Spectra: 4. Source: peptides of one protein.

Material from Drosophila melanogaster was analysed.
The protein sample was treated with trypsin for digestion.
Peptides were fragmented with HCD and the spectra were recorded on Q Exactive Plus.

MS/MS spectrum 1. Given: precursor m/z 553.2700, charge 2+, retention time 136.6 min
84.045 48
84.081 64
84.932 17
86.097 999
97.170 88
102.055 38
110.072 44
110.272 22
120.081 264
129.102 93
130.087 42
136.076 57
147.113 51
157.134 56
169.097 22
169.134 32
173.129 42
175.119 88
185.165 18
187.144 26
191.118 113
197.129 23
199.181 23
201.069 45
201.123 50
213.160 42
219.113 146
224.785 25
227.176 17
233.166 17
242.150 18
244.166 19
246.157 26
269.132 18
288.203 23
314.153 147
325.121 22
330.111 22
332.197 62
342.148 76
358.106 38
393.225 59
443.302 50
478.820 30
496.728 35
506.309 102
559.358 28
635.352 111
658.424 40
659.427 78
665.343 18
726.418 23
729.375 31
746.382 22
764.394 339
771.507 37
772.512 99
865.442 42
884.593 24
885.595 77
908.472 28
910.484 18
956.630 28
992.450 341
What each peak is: 175.119 is y1 +R | 246.157 is y2 +A | 393.225 is y3 +F | 506.309 is y4 +L | 635.352 is y5 +E | 764.394 is y6 +E | 992.450 is y7 +C[+125.0477] | 496.728 is y7 2+ | 342.148 is b2 +IC[+125.0477] | 746.382 is y6-H2O | 314.153 is a2 | 330.111 is int(C[+125.0477]E-CO) | 358.106 is int(C[+125.0477]E) | 84.045 is E-H2O immonium | 86.097 is L/I immonium | 102.055 is E immonium | 120.081 is F immonium
Proposed peptide: IC[+125.0477]EELFAR (confident)
Another precursor seems to contribute: FALLVNLGKK, 2+, precursor 551.85. Ions: 147.113 is y1 | 219.113 is b2 | 332.197 is b3 | 559.358 is y5 | 658.424 is y6 | 771.507 is y7 | 884.593 is y8

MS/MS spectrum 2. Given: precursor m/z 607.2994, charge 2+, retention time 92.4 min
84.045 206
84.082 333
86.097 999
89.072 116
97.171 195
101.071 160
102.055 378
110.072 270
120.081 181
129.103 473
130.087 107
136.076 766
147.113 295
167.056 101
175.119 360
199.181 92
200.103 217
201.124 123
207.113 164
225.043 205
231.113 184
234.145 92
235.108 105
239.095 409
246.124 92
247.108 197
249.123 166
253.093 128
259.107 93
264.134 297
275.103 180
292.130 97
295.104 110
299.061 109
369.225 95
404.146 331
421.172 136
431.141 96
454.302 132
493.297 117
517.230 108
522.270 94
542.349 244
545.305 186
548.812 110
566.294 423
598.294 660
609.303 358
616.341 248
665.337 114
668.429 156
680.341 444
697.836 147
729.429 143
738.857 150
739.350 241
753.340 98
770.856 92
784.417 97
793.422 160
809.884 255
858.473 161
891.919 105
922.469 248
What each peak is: 175.119 is y1 +R | 522.270 is y4 +SIM[+15.9949] | 609.303 is y5 +S | 680.341 is y6 +A | 793.422 is y7 +L | 922.469 is y8 +E | 292.130 is b2 +QY | 421.172 is b3 +E | 545.305 is y5-CH4SO | 616.341 is y6-CH4SO | 729.429 is y7-CH4SO | 858.473 is y8-CH4SO | 275.103 is b2-NH3 | 404.146 is b3-NH3 | 517.230 is b4-NH3 | 101.071 is a1 | 264.134 is a2 | 598.294 is parent-H2O 2+ | 84.045 is E-H2O immonium | 86.097 is L/I immonium | 102.055 is E immonium | 136.076 is Y immonium
Proposed peptide: QYELASSIM[+15.9949]R (confident)

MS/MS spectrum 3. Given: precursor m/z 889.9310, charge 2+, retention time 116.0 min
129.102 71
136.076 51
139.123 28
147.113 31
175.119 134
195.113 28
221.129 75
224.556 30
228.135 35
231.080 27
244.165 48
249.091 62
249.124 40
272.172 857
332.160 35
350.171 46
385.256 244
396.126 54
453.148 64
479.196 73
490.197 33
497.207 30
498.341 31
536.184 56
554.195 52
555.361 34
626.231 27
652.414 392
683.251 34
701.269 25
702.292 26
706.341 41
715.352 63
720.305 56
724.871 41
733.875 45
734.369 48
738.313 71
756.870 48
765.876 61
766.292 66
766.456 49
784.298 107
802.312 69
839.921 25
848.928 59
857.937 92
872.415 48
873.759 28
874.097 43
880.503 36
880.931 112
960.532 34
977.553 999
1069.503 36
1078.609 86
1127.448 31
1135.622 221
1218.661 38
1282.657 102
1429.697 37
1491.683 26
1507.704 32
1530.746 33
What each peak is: 175.119 is y1 +R | 272.172 is y2 +P | 385.256 is y3 +I | 498.341 is y4 +L | 555.361 is y5 +G | 652.414 is y6 +P | 766.456 is y7 +N | 880.503 is y8 +N | 977.553 is y9 +P | 1078.609 is y10 +T | 1135.622 is y11 +G | 1282.657 is y12 +M[+15.9949] | 1429.697 is y13 +M[+15.9949] | 715.352 is y13 2+ | 1530.746 is y14 +T | 765.876 is y14 2+ | 249.124 is b2 +TF | 350.171 is b3 +T | 497.207 is b4 +M[+15.9949] | 701.269 is b6 +M[+15.9949]G | 802.312 is b7 +T | 1127.448 is b10 +PNN | 1507.704 is b14 | 960.532 is y9-NH3 | 1218.661 is y12-CH4SO | 706.341 is y13-H2O 2+ | 733.875 is y14-CH4SO 2+ | 756.870 is y14-H2O 2+ | 332.160 is b3-H2O | 479.196 is b4-H2O | 626.231 is b5-H2O | 683.251 is b6-H2O | 738.313 is b7-CH4SO | 784.298 is b7-H2O | 221.129 is a2 | 857.937 is parent-CH4SO 2+ | 880.931 is parent-H2O 2+ | 231.080 is int(TM[+15.9949]-H2O) | 249.091 is int(TM[+15.9949]) | 396.126 is int(TM[+15.9949]M[+15.9949]) | 453.148 is int(TM[+15.9949]M[+15.9949]G)
Proposed peptide: TFTM[+15.9949]M[+15.9949]GTPNNPGLIPR (confident)

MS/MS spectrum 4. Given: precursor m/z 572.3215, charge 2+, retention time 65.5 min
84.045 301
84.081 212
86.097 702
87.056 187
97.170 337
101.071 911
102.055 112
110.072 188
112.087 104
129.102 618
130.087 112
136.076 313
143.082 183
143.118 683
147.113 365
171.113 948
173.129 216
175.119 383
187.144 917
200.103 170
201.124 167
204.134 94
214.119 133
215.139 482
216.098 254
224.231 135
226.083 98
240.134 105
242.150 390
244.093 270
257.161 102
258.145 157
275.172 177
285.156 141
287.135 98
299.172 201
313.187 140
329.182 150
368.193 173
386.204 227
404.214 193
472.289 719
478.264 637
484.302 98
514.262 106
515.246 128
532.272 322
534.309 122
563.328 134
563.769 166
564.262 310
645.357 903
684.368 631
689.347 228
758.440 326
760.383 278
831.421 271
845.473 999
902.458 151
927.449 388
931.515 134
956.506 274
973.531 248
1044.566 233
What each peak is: 147.113 is y1 +K | 275.172 is y2 +Q | 404.214 is y3 +E | 532.272 is y4 +Q | 645.357 is y5 +L | 758.440 is y6 +I | 845.473 is y7 +S | 973.531 is y8 +Q | 1044.566 is y9 +A | 171.113 is b2 +VA | 299.172 is b3 +Q | 386.204 is b4 +S | 129.102 is y1-H2O | 130.087 is y1-NH3 | 257.161 is y2-H2O | 258.145 is y2-NH3 | 514.262 is y4-H2O | 515.246 is y4-NH3 | 956.506 is y8-NH3 | 478.264 is y8-H2O 2+ | 368.193 is b4-H2O | 143.118 is a2 | 173.129 is int(SI-CO) | 200.103 is int(AQ) | 201.124 is int(SI) | 216.098 is int(QS) | 242.150 is int(LQ) | 287.135 is int(AQS) | 84.045 is E-H2O immonium | 84.081 is K-NH3 immonium | 86.097 is L/I immonium | 101.071 is Q immonium | 102.055 is E immonium
Proposed peptide: VAQSILQEQK (confident)
Another precursor seems to contribute: TLNEPDPTVR, 2+, precursor 571.30. Ions: 175.119 is y1 | 215.139 is b2 | 329.182 is b3 | 472.289 is y4 | 684.368 is y6 | 927.449 is y8

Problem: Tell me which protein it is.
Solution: Kinesin-like protein Klp98A (Klp98A, Q9VB25).

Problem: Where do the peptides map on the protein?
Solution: TFTMMGTPNNPGLIPR (107-122), ICEELFAR (123-130), VAQSILQEQK (430-439), QYELASSIMR (1086-1095).

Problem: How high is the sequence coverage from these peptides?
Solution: That is 44 of 1265 residues, so 3%.